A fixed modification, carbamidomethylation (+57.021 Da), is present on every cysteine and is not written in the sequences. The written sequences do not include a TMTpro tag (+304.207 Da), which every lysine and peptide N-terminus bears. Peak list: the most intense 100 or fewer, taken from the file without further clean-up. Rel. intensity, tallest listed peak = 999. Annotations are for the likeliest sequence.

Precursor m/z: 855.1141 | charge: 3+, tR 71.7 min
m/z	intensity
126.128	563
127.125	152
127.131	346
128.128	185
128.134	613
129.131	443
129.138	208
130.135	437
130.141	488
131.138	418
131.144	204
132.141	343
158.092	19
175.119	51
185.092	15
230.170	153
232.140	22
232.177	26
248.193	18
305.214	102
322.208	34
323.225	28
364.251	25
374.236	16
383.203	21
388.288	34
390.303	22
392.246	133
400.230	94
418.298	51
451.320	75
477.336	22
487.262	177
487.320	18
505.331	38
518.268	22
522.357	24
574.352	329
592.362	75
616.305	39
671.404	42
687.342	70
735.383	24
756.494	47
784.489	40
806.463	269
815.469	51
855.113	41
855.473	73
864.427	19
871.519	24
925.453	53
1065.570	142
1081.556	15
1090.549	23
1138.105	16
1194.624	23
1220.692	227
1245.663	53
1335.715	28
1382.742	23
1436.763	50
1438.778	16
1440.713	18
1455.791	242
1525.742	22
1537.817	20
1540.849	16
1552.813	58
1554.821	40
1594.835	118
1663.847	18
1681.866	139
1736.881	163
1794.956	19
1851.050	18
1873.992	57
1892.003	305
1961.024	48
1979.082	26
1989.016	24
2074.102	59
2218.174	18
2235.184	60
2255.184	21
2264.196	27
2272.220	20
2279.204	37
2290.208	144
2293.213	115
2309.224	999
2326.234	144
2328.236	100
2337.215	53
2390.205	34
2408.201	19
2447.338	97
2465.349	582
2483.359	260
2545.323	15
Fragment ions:
- 126.128: tag reporter
- 127.125: tag reporter
- 127.131: tag reporter
- 128.128: tag reporter
- 128.134: tag reporter
- 129.131: tag reporter
- 129.138: tag reporter
- 130.135: tag reporter
- 130.141: tag reporter
- 131.138: tag reporter
- 131.144: tag reporter
- 132.141: tag reporter
- 158.092: y1-NH3+
- 175.119: y1+
- 232.140: y2+
- 305.214: cleaved tag
- 364.251: a1+
- 383.203: y4-NH3+
- 392.246: b1+
- 400.230: y4+
- 477.336: a2+
- 487.262: y5+
- 487.320: b2-H2O+
- 505.331: b2+
- 574.352: b3-H3PO4+
- 616.305: y6+
- 671.404: b4-H3PO4+
- 687.342: y7+
- 784.489: b5-H3PO4+
- 855.113: parent+++
- 871.519: b6-H3PO4+
- 1220.692: y9+
- 1245.663: b10-H3PO4+
- 1335.715: y10+
- 1436.763: y11+
- 1537.817: y12+
- 1594.835: y13+
- 1663.847: y14-H2O+
- 1681.866: y14+
- 1794.956: y15+
- 1873.992: y16-H2O+
- 1892.003: y16+
- 1961.024: y17-H3PO4+
- 1979.082: b14-H3PO4+
- 2074.102: y18-H3PO4+
Possible peptides:
#1 SLS[Phospho]PLSGTTDTKAESPAGR [fairly high]
PTMs: phosphorylation on S3; Molecular formula: C93[13C]14H182N25[15N]4O40P; Mass error: +0.7 ppm; Explained intensity: 59%; Bond coverage: 16 of 18; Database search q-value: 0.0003; Taxon: Mus musculus; Measured neutral mass: 2562.320 Da; Order not shown by the fragments: T11-K12, P16-A17

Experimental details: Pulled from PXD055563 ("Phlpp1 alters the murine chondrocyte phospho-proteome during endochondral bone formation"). The sample under study is from Mus musculus. Sample details: material: chondrocytes; extract: phosphopeptide enriched (Fe-NTA); fraction: 12. The peptides result from digestion with trypsin. The data come from Orbitrap Fusion Lumos.